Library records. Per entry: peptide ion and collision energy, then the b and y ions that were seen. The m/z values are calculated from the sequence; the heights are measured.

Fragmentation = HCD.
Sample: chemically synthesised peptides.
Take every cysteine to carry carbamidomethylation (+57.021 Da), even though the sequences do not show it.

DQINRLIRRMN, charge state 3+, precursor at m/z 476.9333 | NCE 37
133.061 100 y1
244.093 56 b2
345.197 9 y5^2+
401.739 14 y6^2+
420.202 14 y3
427.248 26 b7^2+
479.790 4 y7^2+
536.811 11 y8^2+
583.349 5 b9^2+
593.354 18 y9^2+
627.321 4 b5
648.870 28 b10^2+
740.405 4 b6

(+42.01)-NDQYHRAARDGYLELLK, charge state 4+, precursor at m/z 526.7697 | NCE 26
147.113 17 y1
260.197 4 y2
272.088 7 b2
373.281 6 y3
385.520 1 b9^3+
400.146 3 b3
423.862 85 b10^3+
428.688 3 b6^2+
468.937 14 y12^3+
502.324 4 y4
514.623 23 y13^3+
534.918 3 b13^3+
563.210 2 b4
568.978 24 y14^3+
577.933 11 b14^3+
589.332 3 y10^2+
611.664 28 y15^3+
615.408 1 y5
615.627 2 b15^3+
624.851 6 y11^2+
635.290 1 b10^2+
650.006 100 y16^3+
700.269 2 b5
745.332 3 b12^2+
801.874 3 b13^2+
835.492 39 y7
866.395 14 b14^2+
922.937 9 b15^2+

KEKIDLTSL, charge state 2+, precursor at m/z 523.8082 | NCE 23
132.102 19 y1
219.134 100 y2
258.145 3 b2
320.182 19 y3
386.240 8 b3
414.745 29 b7^2+
433.266 7 y4
458.261 72 b8^2+
499.324 15 b4
548.293 5 y5
614.351 20 b5
661.377 4 y6
727.435 32 b6
789.472 15 y7
828.483 93 b7
915.515 20 b8
918.514 41 y8